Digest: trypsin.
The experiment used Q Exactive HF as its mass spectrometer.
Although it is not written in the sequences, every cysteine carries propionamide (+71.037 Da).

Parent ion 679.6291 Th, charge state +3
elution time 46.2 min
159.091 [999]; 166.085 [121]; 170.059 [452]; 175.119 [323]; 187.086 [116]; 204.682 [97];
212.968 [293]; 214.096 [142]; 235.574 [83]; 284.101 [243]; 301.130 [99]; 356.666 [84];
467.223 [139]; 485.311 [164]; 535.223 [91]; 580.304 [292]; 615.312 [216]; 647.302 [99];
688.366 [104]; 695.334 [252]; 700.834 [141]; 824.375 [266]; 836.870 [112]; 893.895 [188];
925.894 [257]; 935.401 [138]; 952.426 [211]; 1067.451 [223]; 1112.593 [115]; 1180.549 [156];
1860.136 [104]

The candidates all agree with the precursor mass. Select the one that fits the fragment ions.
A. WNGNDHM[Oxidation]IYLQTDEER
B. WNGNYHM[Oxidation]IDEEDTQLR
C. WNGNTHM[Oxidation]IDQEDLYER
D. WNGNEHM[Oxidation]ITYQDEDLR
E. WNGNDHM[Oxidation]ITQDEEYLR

C, that is, WNGNTHM[Oxidation]IDQEDLYER. b and y ions matched to peaks: 3 for A, 3 for B, 10 for C, 4 for D and 6 for E.

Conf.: almost certain
Peaks accounted for: imm. W = 159.091, y1 = 175.119, b2-NH3 = 284.101, b2 = 301.130, y3 = 467.223, y4 = 580.304, y5 = 695.334, y6 = 824.375, y15-CH4SO(2+) = 893.895, y15(2+) = 925.894, y7-NH3 = 935.401, y7 = 952.426, y8 = 1067.451, y9 = 1180.549